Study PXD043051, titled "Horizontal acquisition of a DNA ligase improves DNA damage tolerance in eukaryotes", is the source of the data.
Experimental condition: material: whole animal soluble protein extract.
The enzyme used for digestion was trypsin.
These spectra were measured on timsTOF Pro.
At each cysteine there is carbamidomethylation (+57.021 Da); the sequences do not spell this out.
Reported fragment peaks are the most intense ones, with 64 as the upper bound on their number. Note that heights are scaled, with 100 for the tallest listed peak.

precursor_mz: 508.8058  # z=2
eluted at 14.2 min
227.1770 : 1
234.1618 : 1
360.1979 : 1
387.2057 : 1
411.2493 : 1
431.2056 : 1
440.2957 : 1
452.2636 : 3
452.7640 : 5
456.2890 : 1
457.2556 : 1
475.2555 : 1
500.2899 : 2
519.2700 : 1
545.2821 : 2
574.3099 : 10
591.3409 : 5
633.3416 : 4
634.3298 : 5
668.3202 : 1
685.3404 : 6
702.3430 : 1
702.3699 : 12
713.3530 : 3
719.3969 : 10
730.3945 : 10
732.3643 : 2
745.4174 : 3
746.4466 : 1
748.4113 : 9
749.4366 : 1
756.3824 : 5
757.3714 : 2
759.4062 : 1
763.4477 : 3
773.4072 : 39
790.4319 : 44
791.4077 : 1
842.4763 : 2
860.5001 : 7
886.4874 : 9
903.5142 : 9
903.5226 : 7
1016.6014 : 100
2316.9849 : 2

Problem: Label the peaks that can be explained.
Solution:
227.1770,b2
360.1979,y5^2+
387.2057,y6-17^2+
411.2493,y3-17
452.2636,y7^2+
500.2899,prec-17^2+
519.2700,int AQYR
545.2821,int QYRP
574.3099,y4-17
591.3409,y4
702.3699,y5-17
719.3969,y5
773.4072,y6-17
790.4319,y6
842.4763,b7
886.4874,y7-17
903.5142,y7
1016.6014,prec

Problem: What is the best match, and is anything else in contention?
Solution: LIAQYRPR
Posterior probability: 0.99

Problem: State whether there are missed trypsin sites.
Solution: The peptide contains none.

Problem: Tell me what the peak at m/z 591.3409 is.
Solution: Peak m/z 591.3409 -> y4: the last 4 residues (YRPR), charge 1+.